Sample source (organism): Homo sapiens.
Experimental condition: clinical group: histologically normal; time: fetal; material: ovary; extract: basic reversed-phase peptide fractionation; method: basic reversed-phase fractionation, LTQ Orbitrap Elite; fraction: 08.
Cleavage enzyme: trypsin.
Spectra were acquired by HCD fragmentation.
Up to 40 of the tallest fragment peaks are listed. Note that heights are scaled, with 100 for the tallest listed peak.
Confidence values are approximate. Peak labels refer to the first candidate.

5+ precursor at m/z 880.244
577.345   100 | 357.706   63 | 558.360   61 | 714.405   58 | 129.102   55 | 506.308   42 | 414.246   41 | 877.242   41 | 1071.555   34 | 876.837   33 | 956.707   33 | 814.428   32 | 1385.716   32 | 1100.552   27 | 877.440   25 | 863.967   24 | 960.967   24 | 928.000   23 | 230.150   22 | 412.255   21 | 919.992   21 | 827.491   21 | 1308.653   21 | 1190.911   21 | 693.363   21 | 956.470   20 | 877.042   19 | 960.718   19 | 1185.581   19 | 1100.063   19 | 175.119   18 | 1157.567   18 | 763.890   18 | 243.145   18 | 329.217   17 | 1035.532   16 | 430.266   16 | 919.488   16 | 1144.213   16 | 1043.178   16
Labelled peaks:
175.119,y1
506.308,y4
577.345,y5
714.405,y6
357.706,y6^2+
827.491,y7
414.246,y7^2+
1071.555,y9
1385.716,y12
693.363,y12^2+
814.428,y14^2+
863.967,y15^2+
928.000,y16^2+
329.217,b3
430.266,b4
558.360,b5
763.890,b14^2+
1035.532,b19^2+
1190.911,b32^3+
919.488,y16-NH3^2+
412.255,b4-H2O
876.837,precursor-NH3^5+
230.150,internal TK
243.145,internal NK
877.042,precursor-NH3^5+ isotope
877.242,precursor-NH3^5+ 2nd isotope
877.440,precursor-NH3^5+ 3rd isotope
919.992,y16-NH3^2+ isotope
Best candidate: KSLTKPLAENEEGEKQSEAENTEQVNKNSIEDIHAFAIR
ID confidence: 90%
Modified residues: none; Molecular formula: C186H302N54O69; Theoretical neutral mass: 4396.1783 Da; Share of listed intensity explained: 75%; Bond coverage: 15 of 38; Protein match: Protein FAM114A2 (FAM114A2, Q9NRY5); Position in protein: 342-380; Protein's organism: Homo sapiens; Observed mass: 4396.184 Da